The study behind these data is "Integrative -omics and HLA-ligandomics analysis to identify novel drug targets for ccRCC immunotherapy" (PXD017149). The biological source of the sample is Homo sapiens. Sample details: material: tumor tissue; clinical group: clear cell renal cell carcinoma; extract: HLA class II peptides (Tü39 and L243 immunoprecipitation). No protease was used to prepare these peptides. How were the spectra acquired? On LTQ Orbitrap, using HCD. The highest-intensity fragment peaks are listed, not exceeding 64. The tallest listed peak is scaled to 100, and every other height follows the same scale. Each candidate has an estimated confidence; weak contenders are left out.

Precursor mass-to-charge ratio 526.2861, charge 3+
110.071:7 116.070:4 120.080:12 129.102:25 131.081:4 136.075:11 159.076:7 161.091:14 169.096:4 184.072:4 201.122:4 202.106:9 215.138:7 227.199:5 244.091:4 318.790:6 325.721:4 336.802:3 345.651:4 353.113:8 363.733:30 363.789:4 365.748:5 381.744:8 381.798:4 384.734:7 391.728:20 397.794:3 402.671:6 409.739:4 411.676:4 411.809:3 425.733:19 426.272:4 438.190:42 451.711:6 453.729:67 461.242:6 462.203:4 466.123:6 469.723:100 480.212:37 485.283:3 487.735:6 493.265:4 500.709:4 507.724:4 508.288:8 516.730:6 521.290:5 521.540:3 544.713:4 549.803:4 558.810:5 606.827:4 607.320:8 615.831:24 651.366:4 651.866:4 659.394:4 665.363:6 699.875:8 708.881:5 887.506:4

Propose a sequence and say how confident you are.
KRNFILDQTNVSAA (high)

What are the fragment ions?
161.091,y2 +AA
659.394,b5
887.506,b7 +LD
508.288,b8^2+ +Q
558.810,b9^2+ +T
615.831,b10^2+ +N
665.363,b11^2+ +V
708.881,b12^2+ +S
549.803,b9-H2O^2+
606.827,b10-H2O^2+
607.320,b10-NH3^2+
699.875,b12-H2O^2+
120.080,imm. F